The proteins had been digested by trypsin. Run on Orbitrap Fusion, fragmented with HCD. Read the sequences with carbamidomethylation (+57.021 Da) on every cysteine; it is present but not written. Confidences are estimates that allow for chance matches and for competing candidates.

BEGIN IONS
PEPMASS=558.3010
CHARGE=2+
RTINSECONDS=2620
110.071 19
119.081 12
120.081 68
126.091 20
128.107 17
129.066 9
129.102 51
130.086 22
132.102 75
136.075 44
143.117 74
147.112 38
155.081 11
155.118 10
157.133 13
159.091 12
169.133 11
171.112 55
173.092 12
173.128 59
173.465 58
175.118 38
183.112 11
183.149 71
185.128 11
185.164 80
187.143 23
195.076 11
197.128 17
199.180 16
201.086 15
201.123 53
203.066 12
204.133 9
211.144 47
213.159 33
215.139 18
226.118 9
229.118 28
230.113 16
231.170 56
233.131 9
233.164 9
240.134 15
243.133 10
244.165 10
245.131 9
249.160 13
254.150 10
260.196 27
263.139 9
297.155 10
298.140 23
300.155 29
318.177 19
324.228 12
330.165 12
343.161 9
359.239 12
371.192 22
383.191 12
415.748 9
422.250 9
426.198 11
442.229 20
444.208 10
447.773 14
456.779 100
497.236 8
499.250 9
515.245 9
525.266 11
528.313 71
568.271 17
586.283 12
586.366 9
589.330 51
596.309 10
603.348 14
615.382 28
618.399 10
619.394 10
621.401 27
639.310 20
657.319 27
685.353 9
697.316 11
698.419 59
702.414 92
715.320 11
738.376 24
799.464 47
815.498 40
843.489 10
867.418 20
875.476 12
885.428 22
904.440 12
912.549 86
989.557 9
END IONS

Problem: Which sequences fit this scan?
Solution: AVEAAGGTVEVI [99%]

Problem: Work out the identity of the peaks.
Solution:
ion	m/z
y1	132.102
a2	143.117
b2	171.112
y2-H2O	213.159
y2	231.170
b3	300.155
b4	371.192
b5	442.229
b6	499.250
b8-H2O	639.310
b8	657.319
b9-H2O	738.376
b10-H2O	867.418
b10	885.428

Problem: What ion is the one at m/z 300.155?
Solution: m/z 300.155, ion b3, the first 3 residues (AVE), charge 1+.